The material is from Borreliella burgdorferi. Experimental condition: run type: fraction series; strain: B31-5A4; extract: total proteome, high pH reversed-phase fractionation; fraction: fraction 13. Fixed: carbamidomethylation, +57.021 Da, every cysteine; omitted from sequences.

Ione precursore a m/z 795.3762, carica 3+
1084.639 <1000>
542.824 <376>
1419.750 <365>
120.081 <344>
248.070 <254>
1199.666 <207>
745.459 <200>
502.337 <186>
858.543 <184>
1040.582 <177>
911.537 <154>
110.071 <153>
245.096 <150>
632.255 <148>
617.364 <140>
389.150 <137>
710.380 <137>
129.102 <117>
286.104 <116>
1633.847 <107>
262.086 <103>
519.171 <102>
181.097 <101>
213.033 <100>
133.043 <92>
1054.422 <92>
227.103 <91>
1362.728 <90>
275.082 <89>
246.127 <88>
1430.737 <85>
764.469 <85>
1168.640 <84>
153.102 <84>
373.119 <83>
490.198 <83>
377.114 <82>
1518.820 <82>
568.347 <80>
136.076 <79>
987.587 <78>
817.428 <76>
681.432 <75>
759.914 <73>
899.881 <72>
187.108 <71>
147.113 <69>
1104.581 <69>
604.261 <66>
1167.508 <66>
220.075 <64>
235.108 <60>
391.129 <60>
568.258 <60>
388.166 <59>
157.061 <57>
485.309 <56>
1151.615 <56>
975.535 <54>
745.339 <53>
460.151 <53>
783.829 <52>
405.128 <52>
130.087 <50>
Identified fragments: y4 = 502.337; y5 = 617.364; y6 = 745.459; y7 = 858.543; y8 = 987.587; y9 = 1084.639; y9(2+) = 542.824; y10 = 1199.666; y11 = 1362.728; y12 = 1419.750; y12(2+) = 710.380; y13 = 1518.820; y13(2+) = 759.914; y14 = 1633.847; y14(2+) = 817.428; b2 = 248.070; b3 = 377.114; y4-17 = 485.309; b4-18 = 460.151; a2 = 220.075; internal PE = 227.103; internal TC = 262.086; internal CET-18 = 373.119; internal CID = 389.150; internal CET = 391.129; internal TCID = 490.198; Imm-C(cam) = 133.043; Imm-Y = 136.076
Shortlist:
#1 SCETCIDVGYDPEIKDLLTR | 0.99
Molecular formula: C100H162N26O37S2; Precursor mass error: +1.3 ppm; Bonds covered: 13 of 19; Measured neutral mass: 2383.107 Da; Residues the ladder does not order: S1-C2, T4-I6, L17-R20